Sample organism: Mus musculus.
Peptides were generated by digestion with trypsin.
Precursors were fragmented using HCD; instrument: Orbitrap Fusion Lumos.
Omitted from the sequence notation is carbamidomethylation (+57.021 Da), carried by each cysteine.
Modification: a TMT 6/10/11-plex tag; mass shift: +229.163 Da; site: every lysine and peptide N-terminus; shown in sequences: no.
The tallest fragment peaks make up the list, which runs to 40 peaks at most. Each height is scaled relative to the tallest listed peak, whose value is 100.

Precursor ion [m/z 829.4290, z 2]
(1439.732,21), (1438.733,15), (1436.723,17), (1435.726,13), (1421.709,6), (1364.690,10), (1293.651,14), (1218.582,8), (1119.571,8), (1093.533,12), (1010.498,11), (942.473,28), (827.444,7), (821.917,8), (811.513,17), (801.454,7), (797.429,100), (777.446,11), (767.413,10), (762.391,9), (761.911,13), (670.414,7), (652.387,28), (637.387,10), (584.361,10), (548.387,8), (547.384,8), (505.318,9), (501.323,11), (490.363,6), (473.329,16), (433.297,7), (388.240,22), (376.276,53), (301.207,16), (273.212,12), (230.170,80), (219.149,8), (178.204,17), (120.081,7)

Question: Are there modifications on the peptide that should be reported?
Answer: Yes, it bears oxidation on M4.

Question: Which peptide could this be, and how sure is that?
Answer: ASLM(+15.99)NEDFEK
Certainty: 99%
Other possibilities: none in contention

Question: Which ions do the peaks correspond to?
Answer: 797.429 = precursor-CH4SO++, 230.170 = intact tag, 376.276 = y1, 942.473 = b7-CH4SO, 652.387 = y3, 388.240 = b2, 473.329 = a3, 301.207 = b1, 1293.651 = y9-CH4SO, 1093.533 = y7-CH4SO, 273.212 = a1, 501.323 = b3, 1010.498 = y6, 767.413 = y4, 584.361 = b4-CH4SO, 505.318 = y2, 1218.582 = b9-CH4SO, 827.444 = b6-CH4SO, 120.081 = imm. F

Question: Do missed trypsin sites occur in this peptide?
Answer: Count: 0.

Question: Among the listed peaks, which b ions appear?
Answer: b1, b2 and b3.